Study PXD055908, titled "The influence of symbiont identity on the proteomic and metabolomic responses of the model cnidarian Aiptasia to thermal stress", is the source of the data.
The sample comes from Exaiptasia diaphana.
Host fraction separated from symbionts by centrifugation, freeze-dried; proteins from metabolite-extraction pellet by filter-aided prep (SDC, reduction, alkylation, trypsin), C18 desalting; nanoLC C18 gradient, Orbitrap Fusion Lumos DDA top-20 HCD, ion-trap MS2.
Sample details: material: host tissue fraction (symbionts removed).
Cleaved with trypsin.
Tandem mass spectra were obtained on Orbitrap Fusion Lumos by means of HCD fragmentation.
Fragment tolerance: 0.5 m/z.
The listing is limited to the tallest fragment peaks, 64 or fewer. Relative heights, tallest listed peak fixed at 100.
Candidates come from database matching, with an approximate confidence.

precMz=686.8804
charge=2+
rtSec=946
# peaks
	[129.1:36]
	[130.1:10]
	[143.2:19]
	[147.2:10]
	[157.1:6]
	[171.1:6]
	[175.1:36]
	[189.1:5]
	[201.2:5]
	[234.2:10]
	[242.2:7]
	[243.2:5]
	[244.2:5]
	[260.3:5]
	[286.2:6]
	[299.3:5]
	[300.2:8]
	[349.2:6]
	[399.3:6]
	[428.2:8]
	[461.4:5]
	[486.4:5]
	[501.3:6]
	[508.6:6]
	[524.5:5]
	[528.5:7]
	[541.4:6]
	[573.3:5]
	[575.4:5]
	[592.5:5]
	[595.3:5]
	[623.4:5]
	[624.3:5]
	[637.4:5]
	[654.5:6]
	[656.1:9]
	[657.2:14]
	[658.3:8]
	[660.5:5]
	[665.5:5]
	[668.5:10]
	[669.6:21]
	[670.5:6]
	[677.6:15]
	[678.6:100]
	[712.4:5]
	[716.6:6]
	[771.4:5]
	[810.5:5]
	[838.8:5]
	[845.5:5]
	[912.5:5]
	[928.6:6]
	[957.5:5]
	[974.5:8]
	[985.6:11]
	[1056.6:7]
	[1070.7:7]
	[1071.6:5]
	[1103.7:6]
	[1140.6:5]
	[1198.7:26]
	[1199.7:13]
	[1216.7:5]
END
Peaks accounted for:
129.1 → a1
157.1 → y1-H2O
175.1 → y1
242.2 → a2
286.2 → y2-NH3
486.4 → y4-NH3
528.5 → b4
657.2 → b5
658.3 → b5 13C
677.6 → p-H2O++
716.6 → y6
771.4 → b6
845.5 → y7
974.5 → y8
1070.7 → b9
1071.6 → b9 13C
1103.7 → y9
1198.7 → b10
1199.7 → b10 13C
1216.7 → y10
First choice: RLEEENVSLKR
Assignment confidence: 0.99
Mods: none
Calculated mass: 1371.7470 Da
Precursor error: -0.6 ppm
Share of listed intensity explained: 37%
Taxon: Exaiptasia diaphana
Stretches of unproven order: V7-L9